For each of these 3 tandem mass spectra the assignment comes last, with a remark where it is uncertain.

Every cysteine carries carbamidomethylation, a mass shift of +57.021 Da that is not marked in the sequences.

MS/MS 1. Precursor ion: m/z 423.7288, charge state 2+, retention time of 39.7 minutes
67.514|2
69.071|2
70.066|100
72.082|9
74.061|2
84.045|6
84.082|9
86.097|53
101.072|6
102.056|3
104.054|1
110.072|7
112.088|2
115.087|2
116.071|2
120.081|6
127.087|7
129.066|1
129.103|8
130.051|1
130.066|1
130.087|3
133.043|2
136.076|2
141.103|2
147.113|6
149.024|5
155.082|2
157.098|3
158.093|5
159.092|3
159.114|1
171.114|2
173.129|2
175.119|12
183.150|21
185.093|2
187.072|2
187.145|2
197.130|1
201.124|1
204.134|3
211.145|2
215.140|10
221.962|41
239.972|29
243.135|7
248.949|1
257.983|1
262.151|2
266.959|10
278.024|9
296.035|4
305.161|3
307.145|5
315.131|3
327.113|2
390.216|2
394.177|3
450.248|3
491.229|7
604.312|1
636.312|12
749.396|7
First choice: IEIPSCK (prob. 35%); alternatively PLGEQFR (prob. 25%)
Assigned peaks (first sequence): 70.07 -> P immonium | 84.05 -> E-H2O immonium | 84.08 -> K-NH3 immonium | 86.10 -> L/I immonium | 102.06 -> E immonium | 129.10 -> y1-H2O | 130.09 -> y1-NH3 | 133.04 -> C(cam) immonium | 147.11 -> y1 | 157.10 -> internal PS-CO | 183.15 -> internal IP-CO | 185.09 -> internal PS | 211.15 -> internal IP | 215.14 -> a2 | 243.14 -> b2 | 307.15 -> y2 | 394.18 -> y3 | 491.23 -> y4 | 604.31 -> y5

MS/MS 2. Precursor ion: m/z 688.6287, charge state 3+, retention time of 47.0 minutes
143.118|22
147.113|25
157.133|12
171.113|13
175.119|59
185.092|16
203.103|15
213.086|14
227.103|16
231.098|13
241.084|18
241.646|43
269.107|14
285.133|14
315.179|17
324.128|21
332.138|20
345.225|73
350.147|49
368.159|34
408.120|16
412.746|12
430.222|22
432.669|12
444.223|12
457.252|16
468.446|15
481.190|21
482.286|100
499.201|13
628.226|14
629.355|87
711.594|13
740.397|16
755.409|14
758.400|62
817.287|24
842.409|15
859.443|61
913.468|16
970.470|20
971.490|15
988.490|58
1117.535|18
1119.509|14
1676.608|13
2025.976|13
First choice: ETHMM[Oxidation]GNEEETEFHGLR at M+1 (prob. 98%)
Chemical formula: C84H127N25O32S2
Assigned peaks: 143.12 -> internal GL-CO | 171.11 -> internal GL | 175.12 -> y1 | 203.10 -> a2 | 213.09 -> b2-H2O | 231.10 -> b2 | 241.65 -> y4++ | 269.11 -> internal HM | 285.13 -> internal FH | 315.18 -> y5++ | 345.23 -> y3 | 350.15 -> b3-H2O | 368.16 -> b3 | 430.22 -> y7++ | 481.19 -> b4-H2O | 482.29 -> y4 | 499.20 -> b4 | 628.23 -> b5-H2O | 629.36 -> y5 | 740.40 -> y6-H2O | 758.40 -> y6 | 817.29 -> b7 | 842.41 -> y7-NH3 | 859.44 -> y7 | 970.47 -> y8-H2O | 988.49 -> y8 | 1117.54 -> y9

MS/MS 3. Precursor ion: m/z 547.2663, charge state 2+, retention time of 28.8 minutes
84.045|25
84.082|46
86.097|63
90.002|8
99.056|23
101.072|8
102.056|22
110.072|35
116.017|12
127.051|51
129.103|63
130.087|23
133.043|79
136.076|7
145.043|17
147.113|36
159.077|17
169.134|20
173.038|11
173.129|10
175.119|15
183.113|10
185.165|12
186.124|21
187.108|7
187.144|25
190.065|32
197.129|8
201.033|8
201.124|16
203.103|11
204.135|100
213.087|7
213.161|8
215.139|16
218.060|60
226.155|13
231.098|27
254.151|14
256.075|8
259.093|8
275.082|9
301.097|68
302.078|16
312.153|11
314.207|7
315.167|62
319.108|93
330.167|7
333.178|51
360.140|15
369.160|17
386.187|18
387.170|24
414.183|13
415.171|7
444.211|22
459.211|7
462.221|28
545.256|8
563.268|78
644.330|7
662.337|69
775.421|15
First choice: CGTIVTEEGK (prob. 99%)
Chemical formula: C44H76N12O18S
Assigned peaks: 84.05 -> E-H2O immonium | 84.08 -> K-NH3 immonium | 86.10 -> L/I immonium | 102.06 -> E immonium | 129.10 -> y1-H2O | 130.09 -> y1-NH3 | 133.04 -> a1 | 147.11 -> y1 | 159.08 -> internal GT | 173.13 -> internal VT-CO | 183.11 -> internal VT-H2O | 185.17 -> internal IV-CO | 186.12 -> y2-H2O | 187.11 -> y2-NH3 | 187.14 -> internal TI-CO | 190.07 -> a2 | 197.13 -> internal TI-H2O | 201.12 -> internal VT | 203.10 -> internal TE-CO | 204.14 -> y2 | 213.09 -> internal TE-H2O | 213.16 -> internal IV | 215.14 -> internal TI | 218.06 -> b2 | 231.10 -> internal TE | 259.09 -> internal EE | 301.10 -> b3-H2O | 314.21 -> internal TIV | 315.17 -> y3-H2O | 319.11 -> b3 | 330.17 -> internal VTE | 333.18 -> y3 | 360.14 -> internal TEE | 414.18 -> b4-H2O | 444.21 -> y4-H2O | 459.21 -> internal VTEE | 462.22 -> y4 | 545.26 -> y5-H2O | 563.27 -> y5 | 644.33 -> y6-H2O | 662.34 -> y6 | 775.42 -> y7

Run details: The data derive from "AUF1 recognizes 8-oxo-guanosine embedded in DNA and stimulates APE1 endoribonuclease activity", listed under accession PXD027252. The sample was obtained from Homo sapiens. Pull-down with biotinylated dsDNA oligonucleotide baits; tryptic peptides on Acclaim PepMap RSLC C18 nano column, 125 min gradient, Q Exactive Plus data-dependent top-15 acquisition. The enzyme used for digestion was trypsin. The peptide ions were fragmented by HCD.